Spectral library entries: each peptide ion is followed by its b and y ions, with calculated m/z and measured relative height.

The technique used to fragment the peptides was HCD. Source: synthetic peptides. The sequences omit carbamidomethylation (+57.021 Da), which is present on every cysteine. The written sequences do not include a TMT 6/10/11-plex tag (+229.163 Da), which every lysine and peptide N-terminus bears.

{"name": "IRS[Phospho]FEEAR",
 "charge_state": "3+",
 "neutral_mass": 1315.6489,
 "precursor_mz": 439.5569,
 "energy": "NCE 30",
 "data": [[175.119, 25, "y1"], [246.156, 100, "y2"], [250.181, 52, "b2^2"], [326.158, 2, "y5^2"], [333.681, 68, "b3^2"], [343.254, 8, "b1"], [375.199, 36, "y3"], [471.736, 25, "b5^2"], [487.708, 1, "y7^2"], [499.355, 2, "b2"], [504.241, 25, "y4"], [536.257, 41, "b6^2"], [571.776, 9, "b7^2"], [651.310, 29, "y5"]]}

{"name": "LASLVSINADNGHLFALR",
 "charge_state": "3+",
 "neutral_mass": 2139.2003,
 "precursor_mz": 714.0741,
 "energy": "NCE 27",
 "data": [[175.119, 33, "y1"], [359.240, 33, "y3"], [464.262, 67, "y8^2"], [506.309, 67, "y4"], [557.294, 33, "y10^2"], [614.315, 67, "y11^2"], [614.407, 67, "b4"], [619.393, 33, "y5"], [713.476, 100, "b5"], [761.415, 67, "b13^2"], [800.508, 100, "b6"], [817.957, 67, "b14^2"], [927.516, 67, "y8"], [1042.543, 33, "y9"], [1227.623, 33, "y11"]]}

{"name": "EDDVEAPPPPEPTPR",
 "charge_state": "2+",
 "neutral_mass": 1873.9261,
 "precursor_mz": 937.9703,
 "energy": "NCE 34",
 "data": [[175.119, 5, "y1"], [272.172, 14, "y2"], [359.213, 24, "b1"], [373.219, 1, "y3"], [397.214, 3, "y7^2"], [445.740, 2, "y8^2"], [470.272, 80, "y4"], [474.240, 46, "b2"], [494.267, 4, "y9^2"], [589.267, 100, "b3"], [599.315, 1, "y5"], [688.335, 22, "b4"], [696.367, 6, "y6"], [793.420, 12, "y7"], [817.378, 58, "b5"], [888.415, 67, "b6"], [890.473, 18, "y8"], [985.468, 14, "b7"], [987.526, 58, "y9"], [1058.563, 18, "y10"], [1082.520, 2, "b8"], [1187.605, 7, "y11"], [1286.674, 12, "y12"], [1401.701, 4, "y13"], [1405.668, 2, "b11"], [1516.728, 1, "y14"]]}

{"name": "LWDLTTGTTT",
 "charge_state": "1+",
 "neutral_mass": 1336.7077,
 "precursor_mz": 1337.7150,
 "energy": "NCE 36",
 "data": [[343.254, 30, "b1"], [529.334, 13, "b2"], [644.361, 100, "b3"], [757.445, 21, "b4"], [858.492, 14, "b5"], [959.540, 4, "b6"], [1016.561, 5, "b7"], [1117.609, 3, "b8"], [1218.657, 1, "b9"]]}

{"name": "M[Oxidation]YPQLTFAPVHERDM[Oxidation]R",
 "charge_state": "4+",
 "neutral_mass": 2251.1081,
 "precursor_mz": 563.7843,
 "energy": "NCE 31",
 "data": [[175.119, 6, "y1"], [322.154, 32, "y2"], [352.507, 6, "y8^3"], [376.186, 3, "y9^3"], [377.206, 19, "b1"], [425.208, 1, "y10^3"], [430.196, 2, "y6^2"], [458.891, 3, "y11^3"], [479.730, 1, "y7^2"], [528.256, 32, "y8^2"], [539.272, 7, "y13^3"], [540.269, 100, "b2"], [571.623, 1, "y14^3"], [593.282, 2, "y4"], [637.322, 62, "b3"], [687.833, 79, "y11^2"], [693.339, 1, "b15^3"], [744.375, 40, "y12^2"], [765.380, 61, "b4"], [808.404, 5, "y13^2"], [878.464, 11, "b5"], [979.512, 4, "b6"], [1055.505, 3, "y8"]]}

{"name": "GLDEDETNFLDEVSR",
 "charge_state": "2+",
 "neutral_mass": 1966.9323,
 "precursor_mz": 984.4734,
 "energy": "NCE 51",
 "data": [[175.119, 95, "y1"], [262.151, 23, "y2"], [287.192, 86, "b1"], [361.219, 23, "y3"], [400.276, 32, "b2"], [490.262, 34, "y4"], [515.303, 100, "b3"], [605.289, 4, "y5"], [644.345, 26, "b4"], [718.373, 1, "y6"], [759.372, 74, "b5"], [865.441, 1, "y7"], [888.415, 19, "b6"], [989.462, 4, "b7"], [1103.505, 5, "b8"]]}